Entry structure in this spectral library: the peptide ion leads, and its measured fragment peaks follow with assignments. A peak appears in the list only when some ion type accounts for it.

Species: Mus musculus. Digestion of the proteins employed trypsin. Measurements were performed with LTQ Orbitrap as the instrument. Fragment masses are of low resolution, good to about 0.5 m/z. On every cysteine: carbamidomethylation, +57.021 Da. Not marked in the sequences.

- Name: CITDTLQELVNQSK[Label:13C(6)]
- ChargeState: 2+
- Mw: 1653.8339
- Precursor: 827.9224
m/z	norm. int.	Ion
482.37	366	y(4)
581.44	160	y(5)
694.56	143	y(6)
806.58	999	y(7)-NH3
807.57	276	y(7)-NH3 13C
818.76	807	p-H2O 2+
933.55	98	y(8)-H2O or a(8)
951.70	238	y(8)
961.36	99	b(8)
1064.63	102	y(9)
1074.57	153	b(9)
1155.50	144	b(10)-H2O
1173.56	463	b(10)
1287.57	119	b(11)
1381.84	118	y(12)
1415.51	75	b(12)
1485.68	85	b(13)-NH3
1502.65	169	b(13)
Match confidence: 99%

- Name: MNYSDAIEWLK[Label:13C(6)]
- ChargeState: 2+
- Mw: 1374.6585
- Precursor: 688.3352
m/z	norm. int.	Ion
246.06	191	b(2)
266.41	38	y(2)
391.33	29	b(3)-H2O
409.24	220	b(3)
452.35	190	y(3)
478.25	30	b(4)-H2O
496.31	40	b(4)
563.43	27	y(4)-H2O
565.85	68	y(9) 2+
581.49	493	y(4)
594.29	41	b(5)-NH3
611.23	84	b(5)
622.88	39	y(10) 2+
664.36	68	b(6)-H2O
665.32	106	b(6)-NH3
679.45	620	p-H2O 2+
765.53	275	y(6)
778.37	188	b(7)-NH3
880.57	323	y(7)
924.48	127	b(8)
967.60	769	y(8)
1092.64	45	b(9)-H2O
1093.42	71	b(9)-NH3
1110.51	105	b(9)
1130.56	999	y(9)
1223.46	120	b(10)
1244.63	182	y(10)
Match confidence: 99%

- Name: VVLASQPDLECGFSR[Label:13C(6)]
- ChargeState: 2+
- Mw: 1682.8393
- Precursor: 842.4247
m/z	norm. int.	Ion
383.33	27	b(4)
472.27	30	y(4)
580.32	76	b(6)-H2O
598.40	163	b(6)
632.41	62	y(5)
686.86	27	y(12) 2+
743.38	93	y(6)-H2O or y(13) 2+
761.47	34	y(6)
833.09	155	p-H2O 2+
874.56	26	y(7)
1086.48	999	y(9)
1214.66	58	y(10)
1301.64	119	y(11)
1372.66	29	y(12)
1416.53	22	b(13)
Match confidence: 99%

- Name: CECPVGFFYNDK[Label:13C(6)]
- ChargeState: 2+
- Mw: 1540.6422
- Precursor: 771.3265
m/z	norm. int.	Ion
262.22	25	a(2)
290.08	61	b(2)
432.21	23	b(3)-H2O
450.19	424	b(3)
545.47	170	y(4)
626.90	236	y(10) 2+
628.17	41	b(5)-H2O
646.26	199	b(5)
692.37	562	y(5)
703.29	42	b(6)
762.46	384	p-H2O 2+
839.44	142	y(6)
850.29	256	b(7)
896.46	460	y(7)
995.55	41	y(8)
997.48	116	b(8)
1092.55	999	y(9)
1093.65	44	y(9) 13C
1160.37	90	b(9)
1252.44	408	y(10)
1253.43	30	y(10) 13C
1274.43	33	b(10)
1389.41	51	b(11)
Match confidence: 99%

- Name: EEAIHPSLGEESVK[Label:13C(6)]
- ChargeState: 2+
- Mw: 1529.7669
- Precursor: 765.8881
m/z	norm. int.	Ion
535.94	50	y(10)-H2O 2+
545.07	84	y(10) 2+
552.27	30	a(5)
562.31	100	b(5)-H2O
563.35	14	b(5)-H2O 13C
580.30	132	b(5)
637.01	49	y(12) 2+
654.56	26	y(6)
701.55	29	y(13) 2+
756.86	999	p-H2O 2+
854.55	31	y(8)
933.46	21	y(9)-H2O
951.49	641	y(9)
952.64	32	y(9) 13C
1088.55	180	y(10)
1360.64	26	b(13)-H2O
1378.57	23	b(13)
Match confidence: 99%

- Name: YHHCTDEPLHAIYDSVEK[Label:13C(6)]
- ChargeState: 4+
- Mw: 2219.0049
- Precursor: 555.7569
m/z	norm. int.	Ion
301.19	248	b(2)
350.20	138	b(5) 2+
407.92	761	b(6) 2+
420.31	153	b(3)-H2O
431.19	856	b(10) 3+
438.23	268	b(3)
454.77	999	b(11) 3+
468.29	370	y(4)
472.19	317	b(7) 2+
520.80	212	b(8) 2+
534.18	351	y(9) 2+
577.51	475	b(9) 2+
583.42	155	y(5)
639.68	931	y(11) 2+
646.13	453	b(10) 2+
681.71	321	b(11) 2+
686.62	553	y(17) 3+
704.26	191	y(12) 2+
738.03	208	b(12) 2+
746.46	636	y(6)
747.38	219	y(6) 13C
761.38	381	y(13) 2+
811.85	189	y(14) 2+
859.44	554	y(7)
860.47	121	y(7) 13C
920.70	138	b(15) 2+
930.59	348	y(8)
931.46	123	y(8) 13C
Match confidence: 99%